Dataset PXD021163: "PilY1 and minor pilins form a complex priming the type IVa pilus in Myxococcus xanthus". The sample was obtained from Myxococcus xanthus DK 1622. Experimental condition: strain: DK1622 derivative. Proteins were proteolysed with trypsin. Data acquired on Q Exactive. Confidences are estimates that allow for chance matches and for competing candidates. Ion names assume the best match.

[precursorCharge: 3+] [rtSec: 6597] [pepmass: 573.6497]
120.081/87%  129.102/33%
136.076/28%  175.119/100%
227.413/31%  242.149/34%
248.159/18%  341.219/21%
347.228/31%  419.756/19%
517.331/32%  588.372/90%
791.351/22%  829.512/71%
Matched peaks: 248.159: y2 | 347.228: y3 | 517.331: y5 | 588.372: y6 | 829.512: y9 | 791.351: b7 | 129.102: y1-H2O | 242.149: int(GAL) | 341.219: int(LVGA) | 120.081: Imm-F
Best hit: EQEGSFLVGALAGLVTK
Confidence in the match: fairly confident, 90%
Modified residues: none
Explained intensity: 71%
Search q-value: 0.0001
Protein: Lipoprotein, BMP family (MXAN_5711, Q1D0H4)
Position in protein: 186-202
Precursor neutral mass: 1717.927 Da